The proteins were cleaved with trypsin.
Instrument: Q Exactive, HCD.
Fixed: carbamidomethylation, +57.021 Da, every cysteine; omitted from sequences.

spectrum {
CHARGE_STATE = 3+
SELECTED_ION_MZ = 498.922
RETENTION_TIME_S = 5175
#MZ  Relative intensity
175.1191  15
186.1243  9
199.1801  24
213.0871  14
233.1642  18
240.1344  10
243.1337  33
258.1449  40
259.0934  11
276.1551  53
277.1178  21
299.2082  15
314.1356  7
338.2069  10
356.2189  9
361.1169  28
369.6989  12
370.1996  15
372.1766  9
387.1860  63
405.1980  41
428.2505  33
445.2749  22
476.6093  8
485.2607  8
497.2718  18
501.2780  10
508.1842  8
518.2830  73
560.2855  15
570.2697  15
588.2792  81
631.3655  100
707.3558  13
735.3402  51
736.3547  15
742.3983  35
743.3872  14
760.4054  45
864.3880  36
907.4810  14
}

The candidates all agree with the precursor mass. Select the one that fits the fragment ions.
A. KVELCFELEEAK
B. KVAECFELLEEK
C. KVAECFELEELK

Pick B, KVAECFELLEEK. b and y ions matched: 0 for A, 11 for B and 9 for C.

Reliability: very high, 99%
What each peak is:
  243.13 int. EL
  258.14 y2-H2O
  259.09 int. EE
  276.16 y2
  277.12 int. FE
  299.21 b3
  338.21 int. ELL-H2O
  356.22 int. ELL
  361.12 int. AEC
  372.18 int. LEE
  387.19 y3-H2O
  405.20 y3
  428.25 b4
  485.26 int. ELLE
  508.18 int. AECF
  518.28 y4
  560.29 a5
  570.27 b5-H2O
  588.28 b5
  631.37 y5
  707.36 a6
  735.34 b6
  742.40 y6-H2O
  743.39 y6-NH3
  760.41 y6
  864.39 b7
  907.48 y7